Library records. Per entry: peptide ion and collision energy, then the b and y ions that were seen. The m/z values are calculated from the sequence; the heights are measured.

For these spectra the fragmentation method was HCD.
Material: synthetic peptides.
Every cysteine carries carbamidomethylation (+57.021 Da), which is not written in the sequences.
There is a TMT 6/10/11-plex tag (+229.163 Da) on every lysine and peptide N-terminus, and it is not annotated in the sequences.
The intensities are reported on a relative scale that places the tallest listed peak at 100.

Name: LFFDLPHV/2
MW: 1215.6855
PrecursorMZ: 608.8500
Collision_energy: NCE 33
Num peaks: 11
255.145 30 y2
343.254 8 b1
352.198 50 y3
465.282 10 y4
490.323 8 b2
550.311 26 b7++
637.391 4 b3
752.418 100 b4
865.502 86 b5
874.446 2 y7
962.555 4 b6

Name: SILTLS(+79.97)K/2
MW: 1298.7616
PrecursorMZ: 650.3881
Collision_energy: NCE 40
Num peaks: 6
317.202 77 b1
376.276 100 y1
430.286 79 b2
543.370 61 b3
644.418 37 b4
757.502 13 b5

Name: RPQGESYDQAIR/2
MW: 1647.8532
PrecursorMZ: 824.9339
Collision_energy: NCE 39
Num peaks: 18
175.119 56 y1
288.203 5 y2
359.240 5 y3
386.271 51 b1
487.299 100 y4
524.275 2 b7++
581.788 44 b8++
632.302 7 y11++
645.817 32 b9++
681.336 29 b10++
737.878 10 b11++
797.447 10 b5
852.421 12 y7
1038.485 7 y9
1162.569 54 b8
1263.596 49 y11
1290.628 5 b9
1361.665 5 b10

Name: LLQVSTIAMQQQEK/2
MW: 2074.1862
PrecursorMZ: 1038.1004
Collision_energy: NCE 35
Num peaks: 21
343.254 93 b1
376.276 74 y1
456.338 75 b2
505.318 35 y2
584.397 100 b3
633.377 30 y3
683.465 65 b4
761.435 28 y4
770.497 25 b5
871.545 27 b6
889.494 33 y5
984.629 24 b7
1020.535 39 y6
1055.666 35 b8
1091.572 68 y7
1186.707 20 b9
1204.656 15 y8
1305.703 17 y9
1392.735 45 y10
1491.804 15 y11
1732.947 12 y13

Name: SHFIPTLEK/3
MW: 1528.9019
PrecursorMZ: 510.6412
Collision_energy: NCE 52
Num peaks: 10
227.634 7 b2++
317.202 56 b1
376.276 26 y1
454.261 100 b2
505.318 22 y2
601.330 16 b3
618.402 11 y3
714.414 2 b4
719.450 8 y4
816.503 2 y5

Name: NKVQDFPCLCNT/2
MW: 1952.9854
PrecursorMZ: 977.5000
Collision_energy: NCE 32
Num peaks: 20
234.108 8 y2
344.213 7 b1
394.139 23 y3
507.223 7 y4
595.850 73 b6++
644.377 29 b7++
667.254 3 y5
701.471 16 b2
724.392 100 b8++
764.307 49 y6
780.934 58 b9++
800.539 19 b3
860.949 45 b10++
911.375 21 y7
917.971 41 b11++
928.598 16 b4
1043.625 85 b5
1190.693 47 b6
1447.777 5 b8
1560.861 5 b9

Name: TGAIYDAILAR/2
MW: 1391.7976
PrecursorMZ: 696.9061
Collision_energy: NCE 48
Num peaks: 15
175.119 91 y1
246.156 13 y2
331.218 21 b1
359.240 9 y3
388.239 33 b2
459.276 81 b3
472.324 7 y4
543.361 79 y5
572.361 67 b4
658.388 5 y6
735.424 11 b5
821.452 6 y7
850.451 100 b6
921.488 22 b7
1062.594 4 y10